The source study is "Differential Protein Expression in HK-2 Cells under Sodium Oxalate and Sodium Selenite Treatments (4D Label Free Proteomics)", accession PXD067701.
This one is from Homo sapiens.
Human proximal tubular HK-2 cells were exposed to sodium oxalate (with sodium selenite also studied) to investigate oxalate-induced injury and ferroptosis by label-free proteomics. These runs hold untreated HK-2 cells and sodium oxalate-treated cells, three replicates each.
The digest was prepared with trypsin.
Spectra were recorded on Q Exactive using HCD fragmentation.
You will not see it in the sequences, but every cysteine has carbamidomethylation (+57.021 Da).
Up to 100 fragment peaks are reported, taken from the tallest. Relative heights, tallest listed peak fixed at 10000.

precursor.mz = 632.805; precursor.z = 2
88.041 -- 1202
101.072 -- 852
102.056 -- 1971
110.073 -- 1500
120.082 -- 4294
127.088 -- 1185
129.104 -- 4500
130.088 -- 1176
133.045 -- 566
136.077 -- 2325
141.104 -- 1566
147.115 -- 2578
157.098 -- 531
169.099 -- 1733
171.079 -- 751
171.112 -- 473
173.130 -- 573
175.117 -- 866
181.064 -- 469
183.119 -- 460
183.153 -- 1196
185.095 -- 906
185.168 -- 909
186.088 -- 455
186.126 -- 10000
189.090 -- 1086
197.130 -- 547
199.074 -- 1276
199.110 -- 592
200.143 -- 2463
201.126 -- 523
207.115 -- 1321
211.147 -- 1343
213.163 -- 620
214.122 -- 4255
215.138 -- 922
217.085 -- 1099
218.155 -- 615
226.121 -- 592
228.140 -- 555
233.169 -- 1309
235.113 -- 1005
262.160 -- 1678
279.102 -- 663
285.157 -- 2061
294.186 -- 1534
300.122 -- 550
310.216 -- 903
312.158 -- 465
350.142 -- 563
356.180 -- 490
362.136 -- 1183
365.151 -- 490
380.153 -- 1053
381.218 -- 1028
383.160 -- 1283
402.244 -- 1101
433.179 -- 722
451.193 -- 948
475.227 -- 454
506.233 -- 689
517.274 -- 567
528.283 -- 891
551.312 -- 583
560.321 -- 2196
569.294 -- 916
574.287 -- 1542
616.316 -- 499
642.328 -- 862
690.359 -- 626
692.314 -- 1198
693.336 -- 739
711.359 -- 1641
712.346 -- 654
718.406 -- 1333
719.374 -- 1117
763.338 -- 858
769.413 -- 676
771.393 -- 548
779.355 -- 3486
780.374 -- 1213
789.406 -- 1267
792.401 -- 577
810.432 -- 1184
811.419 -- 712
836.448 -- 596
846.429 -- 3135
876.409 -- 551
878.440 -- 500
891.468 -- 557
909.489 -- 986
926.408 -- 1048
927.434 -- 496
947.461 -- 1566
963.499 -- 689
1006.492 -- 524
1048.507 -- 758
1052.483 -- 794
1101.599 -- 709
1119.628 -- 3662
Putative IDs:
1) ESTTGFNFSFK - very strong, 99%
Modifications: none
Calculated mass: 1263.5772 Da
Explained intensity: 24%
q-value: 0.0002
Measured neutral mass: 1263.595 Da
Residues whose order the peaks leave open: E1-S2
Ions assigned: 102.056 -> a1; 120.082 -> F immonium; 129.104 -> y1-H2O; 130.088 -> y1-NH3; 147.115 -> y1; 189.090 -> a2; 199.074 -> b2-H2O; 217.085 -> b2; 294.186 -> y2; 300.122 -> b3-H2O; 381.218 -> y3; 528.283 -> y4; 642.328 -> y5; 771.393 -> y6-H2O; 789.406 -> y6; 846.429 -> y7; 947.461 -> y8; 1048.507 -> y9